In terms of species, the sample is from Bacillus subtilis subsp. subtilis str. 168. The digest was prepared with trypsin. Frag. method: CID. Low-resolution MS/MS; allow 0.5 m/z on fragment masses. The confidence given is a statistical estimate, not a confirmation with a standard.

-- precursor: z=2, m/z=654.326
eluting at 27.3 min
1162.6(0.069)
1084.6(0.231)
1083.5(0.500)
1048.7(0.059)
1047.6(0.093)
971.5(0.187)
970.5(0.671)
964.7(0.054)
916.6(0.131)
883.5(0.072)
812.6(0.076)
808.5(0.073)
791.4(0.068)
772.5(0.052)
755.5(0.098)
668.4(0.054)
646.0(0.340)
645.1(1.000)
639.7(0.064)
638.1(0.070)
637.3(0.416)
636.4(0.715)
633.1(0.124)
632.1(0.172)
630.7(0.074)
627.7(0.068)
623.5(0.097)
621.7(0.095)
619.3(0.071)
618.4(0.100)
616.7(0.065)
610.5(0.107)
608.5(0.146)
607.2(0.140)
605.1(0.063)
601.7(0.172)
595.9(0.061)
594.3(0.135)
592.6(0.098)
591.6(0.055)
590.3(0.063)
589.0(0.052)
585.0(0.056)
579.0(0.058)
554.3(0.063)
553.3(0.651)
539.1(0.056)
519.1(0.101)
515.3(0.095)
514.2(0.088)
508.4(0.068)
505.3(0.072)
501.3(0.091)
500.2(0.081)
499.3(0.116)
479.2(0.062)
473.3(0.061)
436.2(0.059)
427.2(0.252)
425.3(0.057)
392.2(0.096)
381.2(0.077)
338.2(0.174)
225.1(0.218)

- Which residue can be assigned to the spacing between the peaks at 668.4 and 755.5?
  The separation is 87.1, consistent with serine (S) at residue mass 87.0.

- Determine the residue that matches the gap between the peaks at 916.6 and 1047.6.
  Difference 131.0, in line with methionine (M) (residue mass 131.0).

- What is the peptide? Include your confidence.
  SHISQSYIMNK
Confidence: very strong, 99%

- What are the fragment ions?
  645.1 is precursor-H2O++ | 970.5 is y8 | 553.3 is b5 | 1083.5 is y9 | 1084.6 is y9 iso1 | 225.1 is b2 | 971.5 is y8 iso1 | 338.2 is b3 | 916.6 is b8 | 755.5 is y6 | 392.2 is y3 | 1047.6 is b9 | 505.3 is y4 | 883.5 is y7 | 554.3 is b5 iso1 | 1048.7 is b9 iso1 | 425.3 is b4 | 668.4 is y5

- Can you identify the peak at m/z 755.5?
  The identity of the m/z 755.5 peak is y6: the last 6 residues (SYIMNK), charge 1+.

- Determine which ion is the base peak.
  What appears at m/z 645.1 is precursor-H2O++, namely the whole peptide after loss of water.